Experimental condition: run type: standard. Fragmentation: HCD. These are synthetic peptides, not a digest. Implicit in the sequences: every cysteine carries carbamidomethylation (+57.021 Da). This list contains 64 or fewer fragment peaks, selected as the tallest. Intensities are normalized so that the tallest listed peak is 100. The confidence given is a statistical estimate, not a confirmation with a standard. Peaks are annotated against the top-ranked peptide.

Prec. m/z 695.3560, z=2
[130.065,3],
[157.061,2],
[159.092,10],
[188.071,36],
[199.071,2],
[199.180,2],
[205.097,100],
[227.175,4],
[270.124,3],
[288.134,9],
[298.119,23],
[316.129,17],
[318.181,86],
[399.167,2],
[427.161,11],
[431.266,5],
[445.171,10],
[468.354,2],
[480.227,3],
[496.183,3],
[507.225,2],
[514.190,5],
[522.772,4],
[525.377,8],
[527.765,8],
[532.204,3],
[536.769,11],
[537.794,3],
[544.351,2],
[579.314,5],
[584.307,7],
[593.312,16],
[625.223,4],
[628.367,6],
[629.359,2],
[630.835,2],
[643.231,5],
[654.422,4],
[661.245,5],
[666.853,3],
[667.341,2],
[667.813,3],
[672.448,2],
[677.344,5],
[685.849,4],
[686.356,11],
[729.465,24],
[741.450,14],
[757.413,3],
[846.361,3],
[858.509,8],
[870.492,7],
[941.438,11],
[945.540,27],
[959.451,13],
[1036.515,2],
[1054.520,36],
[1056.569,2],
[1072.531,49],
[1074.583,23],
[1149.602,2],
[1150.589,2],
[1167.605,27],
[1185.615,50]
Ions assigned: 159.092 is immonium W; 199.180 is int. II-CO; 205.097 is y1; 227.175 is int. II; 288.134 is a2; 298.119 is b2-H2O; 316.129 is b2; 318.181 is y2; 427.161 is b3-H2O; 431.266 is y3; 445.171 is b3; 468.354 is int. KIIL; 480.227 is b8++; 514.190 is b4-H2O; 527.765 is b9-H2O++; 532.204 is b4; 536.769 is b9++; 537.794 is y9++; 544.351 is y4; 584.307 is b10-H2O++; 593.312 is b10++; 630.835 is y10++; 643.231 is b5-H2O; 661.245 is b5; 672.448 is y5; 686.356 is precursor-H2O++; 729.465 is y6; 846.361 is b7; 858.509 is y7; 941.438 is b8-H2O; 945.540 is y8; 959.451 is b8; 1054.520 is b9-H2O; 1056.569 is y9-H2O; 1072.531 is b9; 1074.583 is y9; 1167.605 is b10-H2O; 1185.615 is b10
Best match: EWESEGKIILW (99%)
Mass error: -0.1 ppm
Share of listed intensity explained: 83%
Bond coverage: 10 of 10
Observed mass: 1388.697 Da
Order not fixed by the main ion series: none